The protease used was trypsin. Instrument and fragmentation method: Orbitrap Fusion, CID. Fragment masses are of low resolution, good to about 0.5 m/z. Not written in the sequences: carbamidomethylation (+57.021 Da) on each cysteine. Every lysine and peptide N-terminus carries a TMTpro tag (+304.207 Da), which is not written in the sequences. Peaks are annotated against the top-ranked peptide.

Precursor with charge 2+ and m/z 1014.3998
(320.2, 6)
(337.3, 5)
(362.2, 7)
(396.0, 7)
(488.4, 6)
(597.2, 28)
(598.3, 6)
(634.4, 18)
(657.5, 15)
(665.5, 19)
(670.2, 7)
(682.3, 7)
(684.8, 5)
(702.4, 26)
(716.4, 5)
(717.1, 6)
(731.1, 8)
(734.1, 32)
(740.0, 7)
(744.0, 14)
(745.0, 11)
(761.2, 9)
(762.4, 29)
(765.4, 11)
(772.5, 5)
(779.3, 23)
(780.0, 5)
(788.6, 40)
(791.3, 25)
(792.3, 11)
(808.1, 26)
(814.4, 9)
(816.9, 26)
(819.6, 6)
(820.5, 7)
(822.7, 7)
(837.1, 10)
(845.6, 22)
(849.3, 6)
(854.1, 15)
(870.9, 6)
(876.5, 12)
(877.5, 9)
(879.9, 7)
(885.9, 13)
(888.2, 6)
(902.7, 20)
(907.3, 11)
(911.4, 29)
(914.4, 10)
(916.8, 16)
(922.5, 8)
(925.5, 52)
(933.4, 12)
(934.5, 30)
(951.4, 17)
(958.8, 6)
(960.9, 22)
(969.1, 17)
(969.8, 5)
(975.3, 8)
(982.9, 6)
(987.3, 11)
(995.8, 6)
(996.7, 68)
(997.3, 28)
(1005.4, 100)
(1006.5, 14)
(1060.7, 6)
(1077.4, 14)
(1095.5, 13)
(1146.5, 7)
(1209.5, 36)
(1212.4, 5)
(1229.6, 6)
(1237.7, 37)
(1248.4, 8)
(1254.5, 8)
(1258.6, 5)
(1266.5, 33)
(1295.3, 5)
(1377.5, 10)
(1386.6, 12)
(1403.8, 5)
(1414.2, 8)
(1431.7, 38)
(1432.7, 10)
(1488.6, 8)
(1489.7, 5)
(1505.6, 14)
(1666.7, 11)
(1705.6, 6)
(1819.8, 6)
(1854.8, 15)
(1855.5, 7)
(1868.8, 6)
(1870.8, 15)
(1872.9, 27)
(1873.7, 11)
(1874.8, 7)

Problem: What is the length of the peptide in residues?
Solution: It has 19 residues.

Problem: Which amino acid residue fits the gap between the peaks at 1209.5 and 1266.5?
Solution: The spacing of 57.0 matches glycine (G), whose residue mass is 57.0.

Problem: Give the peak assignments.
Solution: y6 at 597.2 | y8 +GH at 791.3 | y9 +C at 951.4 | y11 +SG at 1095.5 | y13 +GG at 1209.5 | y14 +G at 1266.5 | y18 at 1666.7 | b1 +G at 362.2 | b4 +SGQ at 634.4 | b5 +Q at 762.4 | b6 +G at 819.6 | b7 +G at 876.5 | b8 +G at 933.4 | b11 +SGC at 1237.7 | b13 +GH at 1431.7 | b14 +G at 1488.6 | b15²⁺ +S at 788.6 | b17²⁺ +GG at 845.6 | b18²⁺ +C at 925.5 | y11-H2O at 1077.4 | y14-H2O at 1248.4 | y15-NH3 at 1377.5 | y16-NH3 at 1505.6 | b3-H2O at 488.4 | b10-NH3 at 1060.7 | a13 at 1403.8 | p-H2O²⁺ at 1005.4 | y6 iso1 at 598.3 | y8 iso1 at 792.3 | b13 iso1 at 1432.7 | b14 iso1 at 1489.7

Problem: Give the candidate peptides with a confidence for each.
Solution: GSGQQGGGSGCGHGSGGCC
Conf.: near certain
Could also be: none close

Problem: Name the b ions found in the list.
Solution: b1, b4, b5, b6, b7, b8, b11, b13, b14, b15, b17 and b18.

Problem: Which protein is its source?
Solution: Late cornified envelope protein 3D (LCE3D, Q9BYE3), residues 74 to 92.

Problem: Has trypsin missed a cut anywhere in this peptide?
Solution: None were missed.